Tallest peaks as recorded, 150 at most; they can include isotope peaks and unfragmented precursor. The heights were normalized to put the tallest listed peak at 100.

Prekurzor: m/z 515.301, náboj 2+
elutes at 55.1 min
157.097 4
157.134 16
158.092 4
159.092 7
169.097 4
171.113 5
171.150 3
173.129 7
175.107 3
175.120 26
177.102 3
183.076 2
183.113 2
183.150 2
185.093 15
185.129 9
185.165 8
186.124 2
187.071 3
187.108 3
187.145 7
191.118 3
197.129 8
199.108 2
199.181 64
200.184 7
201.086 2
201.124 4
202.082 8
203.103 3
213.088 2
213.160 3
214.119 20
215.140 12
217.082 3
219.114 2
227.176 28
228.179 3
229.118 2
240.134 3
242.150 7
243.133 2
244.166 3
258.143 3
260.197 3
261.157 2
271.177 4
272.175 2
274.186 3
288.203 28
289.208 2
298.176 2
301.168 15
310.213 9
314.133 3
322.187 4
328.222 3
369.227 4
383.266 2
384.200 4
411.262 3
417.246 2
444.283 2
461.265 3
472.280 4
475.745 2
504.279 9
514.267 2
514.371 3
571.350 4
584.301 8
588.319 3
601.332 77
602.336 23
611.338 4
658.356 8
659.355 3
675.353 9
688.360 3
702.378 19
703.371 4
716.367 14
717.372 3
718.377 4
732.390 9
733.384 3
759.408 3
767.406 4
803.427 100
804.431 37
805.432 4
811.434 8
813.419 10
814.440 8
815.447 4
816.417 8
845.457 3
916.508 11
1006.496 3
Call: LLTTPSEIR, 99%
Monoisotopic mass: 1028.5866 Da
Share of listed intensity explained: 65%
Bonds covered: 8 of 8
From protein: Acyl-coenzyme A dehydrogenase (THAPS_269316, B5YP04)
Precursor neutral mass: 1028.587 Da
Peak assignments: 157.097 -> PS-CO internal; 158.092 -> y1-NH3; 171.113 -> TP-CO internal; 175.107 -> TT-CO internal; 175.120 -> y1; 185.093 -> PS internal; 187.145 -> LT-CO internal; 197.129 -> LT-H2O internal; 199.108 -> TP internal; 199.181 -> a2; 200.184 -> a2 M+1; 203.103 -> TT internal; 215.140 -> LT internal; 217.082 -> SE internal; 227.176 -> b2; 228.179 -> b2 M+1; 243.133 -> EI internal; 271.177 -> y2-NH3; 288.203 -> y2; 289.208 -> y2 M+1; 301.168 -> y5^2; 310.213 -> b3-H2O; 314.133 -> PSE internal; 328.222 -> b3; 411.262 -> b4-H2O; 417.246 -> y3; 504.279 -> y4; 584.301 -> y5-NH3; 601.332 -> y5; 602.336 -> y5 M+1; 702.378 -> y6; 803.427 -> y7; 804.431 -> y7 M+1; 805.432 -> y7 M+2; 916.508 -> y8

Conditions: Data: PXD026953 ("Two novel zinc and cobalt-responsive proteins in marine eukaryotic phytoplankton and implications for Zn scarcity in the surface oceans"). The sample: organism: Thalassiosira pseudonana; strain: CCMP1335; material: whole cells; treatment: cobalt added (no zinc); time: log phase; medium: EDTA-buffered trace metal seawater medium. The digestion used trypsin. Data acquired on Q Exactive.